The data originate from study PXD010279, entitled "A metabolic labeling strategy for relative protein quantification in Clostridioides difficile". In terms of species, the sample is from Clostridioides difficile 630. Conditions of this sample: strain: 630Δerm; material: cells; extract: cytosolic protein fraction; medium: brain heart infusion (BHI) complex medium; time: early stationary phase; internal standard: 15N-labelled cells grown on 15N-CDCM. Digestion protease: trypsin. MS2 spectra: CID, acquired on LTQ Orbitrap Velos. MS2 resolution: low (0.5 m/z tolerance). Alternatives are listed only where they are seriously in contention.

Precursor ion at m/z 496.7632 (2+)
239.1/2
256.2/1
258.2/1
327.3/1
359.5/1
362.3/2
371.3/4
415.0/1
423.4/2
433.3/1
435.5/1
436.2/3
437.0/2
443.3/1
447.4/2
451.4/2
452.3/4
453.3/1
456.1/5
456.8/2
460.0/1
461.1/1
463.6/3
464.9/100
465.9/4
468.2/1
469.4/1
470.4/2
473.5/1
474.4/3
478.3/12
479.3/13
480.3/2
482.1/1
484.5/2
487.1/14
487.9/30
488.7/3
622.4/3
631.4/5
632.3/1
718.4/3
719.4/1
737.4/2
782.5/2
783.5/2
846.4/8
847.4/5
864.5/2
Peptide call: VRDLM(ox)SQK
Match probability: 99%
Next best: n/a
Molecular formula: C40H73N13O14S | Calculated mass: 991.5121 Da | Mass error: -0.2 ppm | Matched intensity: 23% | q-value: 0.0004 | From protein: Cell wall binding protein cwp2 (cwp2, Q183M5) | Protein positions: 47-54 | Measured neutral mass: 991.512 Da | Order not shown by the fragments: V1-R2, L4-M5
Labelled peaks: y3 362.3, y5 622.4, y6 737.4, b3 371.3, b5 631.4, b6 718.4, b7 846.4, parent-H2O²⁺ 487.9, b5 isotope 632.3, b7 isotope 847.4